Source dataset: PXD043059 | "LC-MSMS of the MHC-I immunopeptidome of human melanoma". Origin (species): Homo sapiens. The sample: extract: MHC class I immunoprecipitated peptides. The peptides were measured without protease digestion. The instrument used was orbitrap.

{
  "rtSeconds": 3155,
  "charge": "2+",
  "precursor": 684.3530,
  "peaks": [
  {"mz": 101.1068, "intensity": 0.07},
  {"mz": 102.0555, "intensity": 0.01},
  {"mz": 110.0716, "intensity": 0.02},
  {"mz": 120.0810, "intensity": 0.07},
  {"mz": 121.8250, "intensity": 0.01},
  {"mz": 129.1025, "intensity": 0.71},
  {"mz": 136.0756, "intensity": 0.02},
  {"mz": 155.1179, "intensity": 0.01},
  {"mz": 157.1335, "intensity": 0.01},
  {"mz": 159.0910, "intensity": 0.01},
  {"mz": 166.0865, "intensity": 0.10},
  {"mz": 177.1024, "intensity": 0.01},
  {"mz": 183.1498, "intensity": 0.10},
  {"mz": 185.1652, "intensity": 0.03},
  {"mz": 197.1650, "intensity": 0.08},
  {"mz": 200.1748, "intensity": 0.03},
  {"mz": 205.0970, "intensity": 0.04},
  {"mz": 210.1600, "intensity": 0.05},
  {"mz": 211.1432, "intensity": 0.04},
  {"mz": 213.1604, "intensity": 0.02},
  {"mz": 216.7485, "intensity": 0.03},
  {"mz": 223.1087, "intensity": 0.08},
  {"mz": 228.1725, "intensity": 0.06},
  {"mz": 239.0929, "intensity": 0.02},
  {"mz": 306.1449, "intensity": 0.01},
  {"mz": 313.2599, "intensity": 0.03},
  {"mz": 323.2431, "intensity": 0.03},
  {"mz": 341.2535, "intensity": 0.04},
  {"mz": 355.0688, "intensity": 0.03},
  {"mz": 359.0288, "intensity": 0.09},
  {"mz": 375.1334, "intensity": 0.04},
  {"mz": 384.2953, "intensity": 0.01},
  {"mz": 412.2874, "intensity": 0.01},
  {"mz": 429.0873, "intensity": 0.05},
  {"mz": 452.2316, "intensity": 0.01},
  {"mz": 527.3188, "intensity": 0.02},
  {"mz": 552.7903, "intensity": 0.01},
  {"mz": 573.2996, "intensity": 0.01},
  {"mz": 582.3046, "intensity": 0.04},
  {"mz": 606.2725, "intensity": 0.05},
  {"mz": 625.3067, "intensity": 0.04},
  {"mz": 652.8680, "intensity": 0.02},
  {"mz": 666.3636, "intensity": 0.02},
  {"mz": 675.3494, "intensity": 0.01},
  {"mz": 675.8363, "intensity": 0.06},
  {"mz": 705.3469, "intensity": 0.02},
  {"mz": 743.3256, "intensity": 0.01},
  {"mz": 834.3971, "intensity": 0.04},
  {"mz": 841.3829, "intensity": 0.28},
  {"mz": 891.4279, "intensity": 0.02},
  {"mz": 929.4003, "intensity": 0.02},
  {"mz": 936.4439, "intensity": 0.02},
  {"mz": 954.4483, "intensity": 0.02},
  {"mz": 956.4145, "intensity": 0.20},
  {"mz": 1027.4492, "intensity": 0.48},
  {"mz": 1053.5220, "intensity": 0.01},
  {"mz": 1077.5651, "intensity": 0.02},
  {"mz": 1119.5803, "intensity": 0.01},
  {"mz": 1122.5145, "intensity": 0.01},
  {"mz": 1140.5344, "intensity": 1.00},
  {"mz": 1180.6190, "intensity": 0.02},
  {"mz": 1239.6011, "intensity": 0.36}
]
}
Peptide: KVLADSERYTW - high, 99%
Explained intensity: 62%
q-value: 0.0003
Taxon: Homo sapiens
Observed mass: 1366.691 Da
Explained peaks: 205.10 (y1), 306.14 (y2), 625.31 (y4), 841.38 (y6), 956.41 (y7), 1027.45 (y8), 1140.53 (y9), 1239.60 (y10), 228.17 (b2), 341.25 (b3), 412.29 (b4), 527.32 (b5), 582.30 (b10++), 1122.51 (y9-H2O), 210.16 (b2-H2O), 211.14 (b2-NH3), 323.24 (b3-H2O), 573.30 (b10-H2O++), 101.11 (a1), 200.17 (a2), 313.26 (a3), 384.30 (a4), 675.35 (parent-H2O++), 675.84 (parent-NH3++), 185.17 (VL-CO internal), 213.16 (VL internal), 102.06 (immonium E), 136.08 (immonium Y), 159.09 (immonium W)